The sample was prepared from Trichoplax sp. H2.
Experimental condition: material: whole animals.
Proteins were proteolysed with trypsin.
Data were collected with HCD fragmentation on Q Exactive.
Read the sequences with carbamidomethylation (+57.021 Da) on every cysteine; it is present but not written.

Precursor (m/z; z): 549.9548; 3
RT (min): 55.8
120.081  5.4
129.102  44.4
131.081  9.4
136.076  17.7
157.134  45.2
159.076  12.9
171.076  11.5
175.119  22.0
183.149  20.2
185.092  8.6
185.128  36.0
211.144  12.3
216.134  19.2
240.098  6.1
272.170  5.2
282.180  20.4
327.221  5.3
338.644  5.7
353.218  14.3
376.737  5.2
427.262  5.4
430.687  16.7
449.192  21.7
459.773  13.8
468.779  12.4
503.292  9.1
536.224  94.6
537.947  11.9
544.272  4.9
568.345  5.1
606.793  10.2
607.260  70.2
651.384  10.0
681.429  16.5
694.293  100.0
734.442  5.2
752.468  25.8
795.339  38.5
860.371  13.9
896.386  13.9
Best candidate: LASKPIAATTSASNCR
Estimated confidence: confident
Mods: only the fixed ones
Theoretical neutral mass: 1646.8410 Da
Mass error: +0.9 ppm
Cleavages seen: 9 of 15
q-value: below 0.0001
Protein: MAM domain-containing protein (TRIADDRAFT_64188, B3S5U0)
Protein positions: 2575-2590
Precursor neutral mass: 1646.843 Da
Order not fixed by the main ion series: L1-A2, S3-A7, N14-C15
What each peak is: y1 (175.119), y3 (449.192), y4 (536.224), y5 (607.260), y6 (694.293), y7 (795.339), y8 (896.386), b2 (185.128), b7 (681.429), b8 (752.468), b8²⁺ (376.737), b9²⁺ (427.262), y6-H2O²⁺ (338.644), b10-H2O²⁺ (468.779), a2 (157.134), internal-AS-CO (131.081), internal-AS (159.076), internal-PI-CO (183.149), internal-PI (211.144), internal-SK (216.134), internal-PIA (282.180), internal-PIAA (353.218)